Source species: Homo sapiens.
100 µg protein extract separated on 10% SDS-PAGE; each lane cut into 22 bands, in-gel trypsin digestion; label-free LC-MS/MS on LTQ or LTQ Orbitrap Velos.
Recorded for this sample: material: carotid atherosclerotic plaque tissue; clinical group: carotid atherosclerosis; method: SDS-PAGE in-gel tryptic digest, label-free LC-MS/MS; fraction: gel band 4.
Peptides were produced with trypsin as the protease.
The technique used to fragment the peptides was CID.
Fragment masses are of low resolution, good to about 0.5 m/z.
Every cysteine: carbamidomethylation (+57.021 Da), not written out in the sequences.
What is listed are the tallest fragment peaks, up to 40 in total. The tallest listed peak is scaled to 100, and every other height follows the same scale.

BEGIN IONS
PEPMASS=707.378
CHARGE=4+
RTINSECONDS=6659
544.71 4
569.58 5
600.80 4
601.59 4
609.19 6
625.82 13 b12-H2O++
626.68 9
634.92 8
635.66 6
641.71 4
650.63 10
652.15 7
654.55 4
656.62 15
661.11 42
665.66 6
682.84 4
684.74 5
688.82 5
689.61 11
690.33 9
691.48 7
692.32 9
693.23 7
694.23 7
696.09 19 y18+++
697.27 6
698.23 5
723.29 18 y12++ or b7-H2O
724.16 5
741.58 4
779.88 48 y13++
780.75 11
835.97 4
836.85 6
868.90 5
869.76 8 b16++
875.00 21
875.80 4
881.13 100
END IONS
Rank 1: SVPKEISPDTTLLDLQNNDISELRK at M+1
Match confidence: 50%
Also possible: SVPKEISPDTTLLDLQ(+0.98)NNDISELRK (prob. 15%); SVPKEISPDTTLLDLQNN(+0.98)DISELRK (prob. 10%); SVPKEISPDTTLLDLQN(+0.98)NDISELRK (prob. 10%)
Protein match: Biglycan (BGN, P21810) | Protein positions: 83-107 | Neutral mass: 2825.483 Da (M+1 peak)